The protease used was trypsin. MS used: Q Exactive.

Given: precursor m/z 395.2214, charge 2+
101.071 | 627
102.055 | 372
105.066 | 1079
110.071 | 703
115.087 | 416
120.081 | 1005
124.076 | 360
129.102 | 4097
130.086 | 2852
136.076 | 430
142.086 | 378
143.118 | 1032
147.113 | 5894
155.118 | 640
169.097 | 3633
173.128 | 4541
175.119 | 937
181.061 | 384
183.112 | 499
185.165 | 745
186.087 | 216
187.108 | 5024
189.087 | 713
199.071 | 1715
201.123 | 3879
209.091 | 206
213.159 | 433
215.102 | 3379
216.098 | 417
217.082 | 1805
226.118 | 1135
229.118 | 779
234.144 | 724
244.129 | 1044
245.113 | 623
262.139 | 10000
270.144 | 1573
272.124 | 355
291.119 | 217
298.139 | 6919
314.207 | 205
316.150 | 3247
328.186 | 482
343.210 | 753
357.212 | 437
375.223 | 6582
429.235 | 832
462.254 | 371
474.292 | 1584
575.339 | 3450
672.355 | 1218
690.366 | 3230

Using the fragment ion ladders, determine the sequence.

Taking the precursor at m/z 395.2214 with its charge of 2+, we get a neutral mass of 788.428 Da.

y ions read from the C-terminal end; the starting point is water plus a proton (19.018):
y1 147.113: +128.095 = K
y2 262.139: +115.026 = D
y3 375.223: +113.084 = L/I
y4 474.292: +99.069 = V
y5 575.339: +101.047 = T
y6 690.366: +115.027 = D
Remainder from the last y ion to MH+: 99.07 = V

From the N-terminus, the b series, with one proton (1.007) as its origin:
b2 215.102: +214.095 = a gap (could be D + V, in either order)
b3 316.150: +101.048 = T

We match the spectrum to VDTVIDK, calculated mass 788.428 Da. The masses do not tell L from I, so that choice is not read from the ladders.

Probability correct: 99%
Fragment assignments: {"y(1) +K": 147.113, "y(2) +D": 262.139, "y(3) +I": 375.223, "y(4) +V": 474.292, "y(5) +T": 575.339, "y(6) +D": 690.366, "b(2) +VD": 215.102, "b(3) +T": 316.150, "y(1)-H2O": 129.102, "y(1)-NH3": 130.086, "y(2)-H2O": 244.129, "y(2)-NH3": 245.113, "y(3)-H2O": 357.212, "y(6)-H2O": 672.355, "b(3)-H2O": 298.139, "a(2)": 187.108, "internal TV-CO": 173.128, "internal TV-H2O": 183.112, "internal VI-CO": 185.165, "internal DT-CO": 189.087, "internal DT-H2O": 199.071, "internal TV": 201.123, "internal VI": 213.159, "internal DT": 217.082, "internal ID": 229.118, "internal TVI": 314.207, "internal VID": 328.186, "internal DTVI": 429.235}